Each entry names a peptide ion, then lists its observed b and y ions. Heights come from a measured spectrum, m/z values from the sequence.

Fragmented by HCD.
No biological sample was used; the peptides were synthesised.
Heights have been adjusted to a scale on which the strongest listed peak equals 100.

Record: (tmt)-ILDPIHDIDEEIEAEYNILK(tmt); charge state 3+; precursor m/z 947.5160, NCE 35
343.254 15 b1
376.276 57 y1
456.338 13 b2
459.784 13 b6(2+)
489.360 60 y2
517.298 95 b7(2+)
571.365 100 b3
573.840 22 b8(2+)
602.444 21 y3
631.353 56 b9(2+)
668.418 12 b4
695.874 35 b10(2+)
716.487 34 y4
760.396 91 b11(2+)
781.502 56 b5
816.938 24 b12(2+)
879.550 36 y5
881.459 29 b13(2+)
916.978 15 b14(2+)
918.561 11 b6
981.499 12 b15(2+)
1008.593 24 y6
1033.588 9 b7
1079.630 31 y7
1146.672 5 b8
1208.672 29 y8
1261.699 6 b9
1321.756 12 y9
1450.799 4 y10
1519.784 10 b11
1694.869 5 y12

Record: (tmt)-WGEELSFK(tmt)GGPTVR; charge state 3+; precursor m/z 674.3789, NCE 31
175.119 89 y1
274.187 7 y2
416.250 30 b1
472.298 19 y7(2+)
473.271 6 b2
529.309 6 y5
545.832 13 y8(2+)
586.331 22 y6
589.348 23 y9(2+)
602.314 26 b3
645.890 78 y10(2+)
710.411 40 y11(2+)
718.403 66 b8(2+)
731.356 50 b4
746.914 30 b9(2+)
774.933 24 y12(2+)
775.424 65 b10(2+)
803.444 100 y13(2+)
844.440 17 b5
874.475 55 b12(2+)
924.009 94 b13(2+)
943.589 4 y7
1078.541 6 b7
1177.689 8 y9

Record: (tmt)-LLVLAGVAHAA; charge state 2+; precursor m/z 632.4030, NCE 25
298.151 22 y3
343.254 3 b1
369.188 9 y4
456.338 2 b2
525.278 2 y6
552.361 85 b9(2+)
555.407 3 b3
587.879 100 b10(2+)
596.315 2 y7
668.491 3 b4
709.399 2 y8
739.528 4 b5
796.549 6 b6
808.468 1 y9
895.618 12 b7
921.552 2 y10
966.655 31 b8

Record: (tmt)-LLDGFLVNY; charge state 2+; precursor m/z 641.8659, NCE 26
182.081 8 y1
296.124 31 y2
343.254 2 b1
395.193 5 y3
456.338 6 b2
571.365 9 b3
628.387 8 b4
775.455 52 b5
888.539 100 b6
987.608 87 b7
1101.651 9 b8

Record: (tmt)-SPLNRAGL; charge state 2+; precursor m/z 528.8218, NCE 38
132.102 19 y1
189.123 33 y2
260.160 6 y3
317.202 100 b1
370.724 6 y7(2+)
399.245 63 b5(2+)
414.255 7 b2
416.262 8 y4
434.764 8 b6(2+)
463.274 13 b7(2+)
527.339 73 b3
530.305 10 y5
641.382 30 b4
643.389 9 y6
740.441 90 y7
797.483 2 b5
868.520 2 b6

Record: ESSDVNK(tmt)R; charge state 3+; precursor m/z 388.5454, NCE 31
175.119 25 y1
266.692 11 y2(2+)
323.714 46 y3(2+)
373.248 100 y4(2+)
430.761 76 y5(2+)
474.277 93 y6(2+)
517.793 32 y7(2+)

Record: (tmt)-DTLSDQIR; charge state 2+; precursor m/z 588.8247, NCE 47
175.119 100 y1
288.203 15 y2
345.197 55 b1
416.262 78 y3
446.245 67 b2
559.329 34 b3
646.361 18 b4
731.405 5 y6
761.388 59 b5
832.452 21 y7
889.446 7 b6

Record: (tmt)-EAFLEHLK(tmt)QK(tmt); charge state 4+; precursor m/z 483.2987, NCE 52
359.213 85 b1
376.276 20 y1
430.250 100 b2
431.300 6 y3(2+)
487.842 8 y4(2+)
504.334 14 y2
556.371 1 y5(2+)
577.318 53 b3
690.402 12 b4
819.445 6 b5

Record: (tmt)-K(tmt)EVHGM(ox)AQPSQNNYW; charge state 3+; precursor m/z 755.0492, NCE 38
205.097 18 y1
358.739 13 b2(2+)
368.160 14 y2
408.273 10 b3(2+)
476.803 32 b4(2+)
505.313 31 b5(2+)
578.831 33 b6(2+)
587.428 5 b1
614.350 39 b7(2+)
678.379 100 b8(2+)
716.471 11 b2
726.905 1 b9(2+)
770.421 6 b10(2+)
815.539 7 b3
834.451 4 b11(2+)
948.494 2 b13(2+)
952.598 7 b4
1009.620 3 b5
1227.692 1 b7
1355.751 3 b8

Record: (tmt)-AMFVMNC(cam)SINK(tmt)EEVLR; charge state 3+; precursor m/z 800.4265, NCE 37
175.119 99 y1
288.203 16 y2
301.207 78 b1
387.271 30 y3
432.248 63 b2
501.811 8 y6(2+)
516.314 30 y4
558.832 12 y7(2+)
579.316 84 b3
615.374 10 y8(2+)
645.357 15 y5
658.890 11 y9(2+)
678.385 100 b4
738.906 11 y10(2+)
795.927 12 y11(2+)
809.425 42 b5
861.447 23 y12(2+)
877.961 7 b11(2+)
910.982 20 y13(2+)
923.468 23 b6
942.483 15 b12(2+)
984.516 29 y14(2+)
1007.004 30 b13(2+)
1050.036 21 y15(2+)
1056.538 16 b14(2+)
1083.499 7 b7
1113.080 35 b15(2+)
1116.657 19 y7
1170.531 12 b8
1229.741 8 y8
1283.615 4 b9
1316.774 12 y9
1397.658 5 b10
1476.804 7 y10
1590.847 12 y11
1721.888 11 y12

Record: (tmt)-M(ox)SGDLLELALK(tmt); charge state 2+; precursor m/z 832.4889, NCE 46
376.276 100 y1
377.206 8 b1
464.238 2 b2
489.360 53 y2
560.397 43 y3
636.286 14 b4
673.481 24 y4
749.370 6 b5
802.524 12 y5
862.454 2 b6
915.608 4 y6
991.497 2 b7
1028.692 4 y7
1200.740 6 y9
1287.772 2 y10

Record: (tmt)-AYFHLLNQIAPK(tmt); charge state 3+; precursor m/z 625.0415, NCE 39
237.168 5 y2(2+)
301.207 4 b1
374.703 100 b4(2+)
376.276 29 y1
431.245 36 b5(2+)
464.271 15 b2
473.328 97 y2
487.787 12 b6(2+)
544.366 39 y3
544.808 23 b7(2+)
608.837 17 b8(2+)
611.339 64 b3
657.450 10 y4
665.379 1 b9(2+)
748.398 29 b4
785.508 3 y5
861.482 7 b5
899.551 6 y6
974.566 2 b6
1012.635 2 y7
1088.609 2 b7

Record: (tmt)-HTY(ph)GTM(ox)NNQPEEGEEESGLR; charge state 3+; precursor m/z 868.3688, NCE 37
175.119 14 y1
345.224 5 y3
367.229 19 b1
384.668 7 b4(2+)
432.257 16 y4
435.191 13 b5(2+)
468.277 9 b2
508.709 6 b6(2+)
561.299 15 y5
565.731 11 b7(2+)
616.276 13 y11(2+)
622.752 21 b8(2+)
686.781 6 b9(2+)
690.342 12 y6
711.306 9 b3
768.328 10 b4
869.376 19 b5
876.406 38 y8
1005.448 24 y9
1016.411 7 b6
1130.454 6 b7
1134.491 16 y10
1231.544 100 y11
1372.555 4 b9

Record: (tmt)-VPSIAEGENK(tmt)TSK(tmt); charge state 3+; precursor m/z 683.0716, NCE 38
329.239 74 b1
376.276 14 y1
426.291 2 b2
461.310 4 y4(2+)
463.308 7 y2
513.323 4 b3
518.332 9 y5(2+)
564.355 8 y3
611.364 18 y7(2+)
626.407 4 b4
675.885 7 y8(2+)
697.445 2 b5
711.404 11 y9(2+)
742.430 2 b10(2+)
767.946 6 y10(2+)
811.462 9 y11(2+)
826.487 3 b6
859.988 100 y12(2+)
1012.551 2 b8
1035.656 2 y5
1221.720 4 y7
1421.800 2 y9